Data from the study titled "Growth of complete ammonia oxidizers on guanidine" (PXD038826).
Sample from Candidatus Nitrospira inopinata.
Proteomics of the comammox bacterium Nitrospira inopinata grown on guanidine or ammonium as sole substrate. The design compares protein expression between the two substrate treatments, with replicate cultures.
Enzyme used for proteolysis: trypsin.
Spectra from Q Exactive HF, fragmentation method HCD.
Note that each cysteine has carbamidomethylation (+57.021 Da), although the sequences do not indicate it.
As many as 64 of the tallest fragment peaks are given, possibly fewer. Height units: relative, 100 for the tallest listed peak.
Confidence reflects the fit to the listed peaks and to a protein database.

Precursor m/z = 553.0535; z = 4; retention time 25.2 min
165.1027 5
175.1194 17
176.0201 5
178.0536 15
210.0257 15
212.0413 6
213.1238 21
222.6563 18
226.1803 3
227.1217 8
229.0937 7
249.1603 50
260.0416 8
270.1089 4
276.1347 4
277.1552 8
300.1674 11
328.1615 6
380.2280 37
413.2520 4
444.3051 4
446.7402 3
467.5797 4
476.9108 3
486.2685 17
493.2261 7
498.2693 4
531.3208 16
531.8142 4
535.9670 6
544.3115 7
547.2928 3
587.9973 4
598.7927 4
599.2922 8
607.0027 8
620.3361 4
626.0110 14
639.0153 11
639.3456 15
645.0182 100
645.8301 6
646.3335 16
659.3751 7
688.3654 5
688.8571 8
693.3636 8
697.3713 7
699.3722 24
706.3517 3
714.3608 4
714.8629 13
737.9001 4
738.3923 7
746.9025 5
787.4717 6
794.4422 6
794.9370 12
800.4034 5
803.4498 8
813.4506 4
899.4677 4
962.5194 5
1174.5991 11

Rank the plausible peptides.
* LYGGGGVLVHREPDTVDRLR | 0.99

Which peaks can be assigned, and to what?
- y1, 175.1194
- y3, 444.3051
- y3++, 222.6563
- y6++, 380.2280
- y8++, 486.2685
- y11++, 697.3713
- y12++, 746.9025
- y12+++, 498.2693
- y13++, 803.4498
- y13+++, 535.9670
- y15+++, 587.9973
- y16+++, 607.0027
- y17+++, 626.0110
- y18+++, 645.0182
- y19+++, 699.3722
- b2, 277.1552
- y11-H2O++, 688.3654
- y11-NH3++, 688.8571
- y12-H2O++, 737.9001
- y12-NH3++, 738.3923
- y13-H2O++, 794.4422
- y13-NH3++, 794.9370
- a2, 249.1603
- int. GGGG, 229.0937

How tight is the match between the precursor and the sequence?
Using the theoretical m/z of 553.0514, one obtains an error of +3.9 ppm.

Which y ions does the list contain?
y1, y3, y6, y8, y11, y12, y13, y15, y16, y17, y18 and y19.

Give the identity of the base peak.
The peak at m/z 645.0182 is the ion y18+++, which here means the last 18 residues (GGGGVLVHREPDTVDRLR), charge 3+.

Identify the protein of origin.
DUF1207 domain-containing protein (NITINOP_0657, A0A0S4KQQ6), residues 203 to 222.